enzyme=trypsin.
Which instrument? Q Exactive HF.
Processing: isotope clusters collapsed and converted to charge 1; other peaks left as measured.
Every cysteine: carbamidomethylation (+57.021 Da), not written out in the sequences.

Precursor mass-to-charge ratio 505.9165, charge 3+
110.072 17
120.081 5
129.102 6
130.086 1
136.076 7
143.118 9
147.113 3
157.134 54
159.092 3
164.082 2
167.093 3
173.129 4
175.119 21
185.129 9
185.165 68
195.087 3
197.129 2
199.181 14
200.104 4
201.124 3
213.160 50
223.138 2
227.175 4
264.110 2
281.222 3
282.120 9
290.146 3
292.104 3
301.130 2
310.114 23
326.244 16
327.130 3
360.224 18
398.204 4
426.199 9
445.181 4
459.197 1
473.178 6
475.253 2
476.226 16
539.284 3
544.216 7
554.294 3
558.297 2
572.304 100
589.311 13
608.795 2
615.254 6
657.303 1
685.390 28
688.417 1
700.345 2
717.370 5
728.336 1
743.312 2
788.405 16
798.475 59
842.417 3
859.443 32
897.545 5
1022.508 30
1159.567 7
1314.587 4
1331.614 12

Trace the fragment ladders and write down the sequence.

The neutral mass of the precursor (m/z 505.9165, 3+) is 1514.728 Da.

Stepping through the y ions from the C-terminus, beginning from water plus a proton (19.018):
y1 175.119: +156.101 = R
y2 290.146: +115.027 = D
y3 476.226: +186.080 = W
y4 589.311: +113.085 = L/I
y5 717.370: +128.059 = Q
y6 788.405: +71.035 = A
y7 859.443: +71.038 = A
y8 1022.508: +163.065 = Y
y9 1159.567: +137.059 = H
y11 1331.614: +172.047 = a gap that fits D + G (order open)
Intact peptide (MH+) less the final y ion: 184.12 = a gap that fits A + L/I (order open)

b series, reading in from the N-terminus, initial value a proton (1.007):
b2 185.129: +184.122 = a gap that fits A + L/I (order open)
b? 657.303: +472.174 = an unassigned stretch
b? 728.336: +71.033 = A

The steps fix <184.122><172.047>HYAAQLWDR, where a mass stands for residues that they leave open. Leu and Ile weigh the same, so both are written L.

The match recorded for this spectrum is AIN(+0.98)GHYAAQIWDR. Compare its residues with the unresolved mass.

184.122 Da is AI, whose residues add up to 184.121.
172.047 Da is N(+0.98)G, whose residues add up to 172.048.
The whole peptide comes to 1514.727 Da, against 1514.728 measured.

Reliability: confident, 99%
Assigned peaks:
157.134,a2
859.443,y7
1022.508,y8
310.114,internal N(+0.98)GH
175.119,y1
110.072,H immonium
788.405,y6
476.226,y3
589.311,y4
1331.614,y11
185.129,b2
1159.567,y9
136.076,Y immonium
473.178,internal N(+0.98)GHY
717.370,y5
1314.587,y11-NH3
290.146,y2
159.092,W immonium
842.417,y7-NH3
608.795,y10 2+
700.345,y5-NH3
459.197,y3-NH3
657.303,b6
728.336,b7